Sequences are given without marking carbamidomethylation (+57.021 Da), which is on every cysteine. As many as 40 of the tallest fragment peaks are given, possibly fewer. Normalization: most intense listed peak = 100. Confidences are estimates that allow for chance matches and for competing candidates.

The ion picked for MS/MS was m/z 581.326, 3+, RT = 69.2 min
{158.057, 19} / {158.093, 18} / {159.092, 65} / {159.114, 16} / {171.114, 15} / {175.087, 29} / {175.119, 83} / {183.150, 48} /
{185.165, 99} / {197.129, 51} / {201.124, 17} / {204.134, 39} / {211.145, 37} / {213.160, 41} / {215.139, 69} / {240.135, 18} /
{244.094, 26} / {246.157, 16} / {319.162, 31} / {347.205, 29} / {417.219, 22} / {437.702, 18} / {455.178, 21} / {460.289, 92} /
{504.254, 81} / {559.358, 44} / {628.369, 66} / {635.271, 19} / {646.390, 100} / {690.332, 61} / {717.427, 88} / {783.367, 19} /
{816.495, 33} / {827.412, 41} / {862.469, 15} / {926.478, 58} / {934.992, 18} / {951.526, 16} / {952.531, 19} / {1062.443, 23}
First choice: GVM[Oxidation]LTHTAVVASVITAR
Reliability: very high
Alternatives: none
Molecular formula: C75H132N22O23S
Protein match: Long-chain-fatty-acid--CoA ligase (CHLRE_13g566650v5, A0A2K3CZB0)
Taxon: Chlamydomonas reinhardtii
Measured neutral mass: 1740.956 Da
Residues whose order the peaks leave open: G1-L4, T5-A8
Marked peaks:
- 646.390: y6
- 185.165: int VI-28
- 460.289: y4
- 717.427: y7
- 175.119: y1
- 215.139: int LT
- 926.478: b9
- 197.129: int LT-18
- 559.358: y5
- 827.412: b8
- 213.160: int VI
- 816.495: y8
- 319.162: b6-18(2+)
- 347.205: y3
- 417.219: b4
- 158.093: y1-17
- 240.135: b3-64
- 246.157: y2
- 171.114: int AV

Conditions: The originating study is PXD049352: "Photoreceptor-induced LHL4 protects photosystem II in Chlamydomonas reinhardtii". Species sampled: Chlamydomonas reinhardtii. Protein digestion was performed with trypsin. Source instrument: Orbitrap Exploris 480.